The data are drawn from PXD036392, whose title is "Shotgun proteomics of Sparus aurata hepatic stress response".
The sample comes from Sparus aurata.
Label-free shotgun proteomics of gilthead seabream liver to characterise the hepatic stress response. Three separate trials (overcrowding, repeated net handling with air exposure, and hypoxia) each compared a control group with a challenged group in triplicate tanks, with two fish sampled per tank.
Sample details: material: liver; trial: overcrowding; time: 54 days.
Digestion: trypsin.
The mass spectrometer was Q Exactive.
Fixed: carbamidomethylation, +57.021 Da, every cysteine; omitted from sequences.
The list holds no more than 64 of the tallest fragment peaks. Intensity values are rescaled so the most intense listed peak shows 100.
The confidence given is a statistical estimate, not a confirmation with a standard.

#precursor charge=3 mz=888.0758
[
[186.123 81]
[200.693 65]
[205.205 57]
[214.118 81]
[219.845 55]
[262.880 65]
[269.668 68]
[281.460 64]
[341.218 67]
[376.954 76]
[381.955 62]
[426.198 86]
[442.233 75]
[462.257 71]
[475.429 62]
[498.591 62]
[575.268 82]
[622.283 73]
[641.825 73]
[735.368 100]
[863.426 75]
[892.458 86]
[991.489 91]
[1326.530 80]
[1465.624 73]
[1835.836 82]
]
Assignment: PMLCGGTSEPAAADAEIQQLCDTVK (60%) / something else (40%)
Neutral mass: 2661.206 Da
Annotation:
[
[186.123 81] [?]
[200.693 65] [?]
[205.205 57] [?]
[214.118 81] [internal AAA]
[219.845 55] [?]
[262.880 65] [?]
[269.668 68] [?]
[281.460 64] [?]
[341.218 67] [?]
[376.954 76] [?]
[381.955 62] [?]
[426.198 86] [internal PAAAD]
[442.233 75] [?]
[462.257 71] [y4]
[475.429 62] [?]
[498.591 62] [?]
[575.268 82] [?]
[622.283 73] [y5]
[641.825 73] [?]
[735.368 100] [y6]
[863.426 75] [y7]
[892.458 86] [?]
[991.489 91] [y8]
[1326.530 80] [?]
[1465.624 73] [?]
[1835.836 82] [?]
]